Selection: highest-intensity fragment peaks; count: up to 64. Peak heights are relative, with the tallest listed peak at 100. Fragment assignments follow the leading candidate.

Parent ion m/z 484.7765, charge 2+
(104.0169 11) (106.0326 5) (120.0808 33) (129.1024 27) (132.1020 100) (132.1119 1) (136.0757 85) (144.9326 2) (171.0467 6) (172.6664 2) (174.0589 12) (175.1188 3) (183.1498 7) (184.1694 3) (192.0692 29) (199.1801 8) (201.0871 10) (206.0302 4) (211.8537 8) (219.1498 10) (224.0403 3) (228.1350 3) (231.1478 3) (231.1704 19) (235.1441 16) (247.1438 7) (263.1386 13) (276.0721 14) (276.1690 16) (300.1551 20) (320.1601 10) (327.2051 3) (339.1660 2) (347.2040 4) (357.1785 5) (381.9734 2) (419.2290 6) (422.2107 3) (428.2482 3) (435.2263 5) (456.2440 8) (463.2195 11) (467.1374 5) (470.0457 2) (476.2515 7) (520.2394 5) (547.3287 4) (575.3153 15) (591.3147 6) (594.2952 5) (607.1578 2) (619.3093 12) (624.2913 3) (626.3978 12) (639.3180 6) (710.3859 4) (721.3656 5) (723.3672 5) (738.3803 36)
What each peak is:
immonium F: 120.0808
y1: 132.1020
immonium Y: 136.0757
internal AE: 201.0871
y2: 231.1704
internal VY-CO: 235.1441
internal VY: 263.1386
b2: 276.1690
internal AEV: 300.1551
b3: 347.2040
b7²⁺: 419.2290
internal KAEV: 428.2482
internal AEVY: 463.2195
b4: 476.2515
b5: 575.3153
a6: 710.3859
b6-NH3: 721.3656
b6: 738.3803
Possible sequences:
- FKAEVYVL | 98%
Mods: none
Elemental formula: C48H73N9O12
Monoisotopic mass: 967.5379 Da
Mass error: +0.6 ppm
Cleavages seen: 6 of 7
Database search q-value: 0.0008
Observed mass: 967.538 Da
Stretches of unproven order: F1-K2

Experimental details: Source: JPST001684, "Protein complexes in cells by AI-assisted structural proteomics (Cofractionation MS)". Species: Bacillus subtilis subsp. subtilis str. 168. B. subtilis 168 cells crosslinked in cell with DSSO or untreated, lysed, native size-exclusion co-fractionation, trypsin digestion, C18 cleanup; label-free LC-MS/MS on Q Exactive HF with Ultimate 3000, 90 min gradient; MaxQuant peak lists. Recorded for this sample: strain: 168. Cleavage enzyme: trypsin.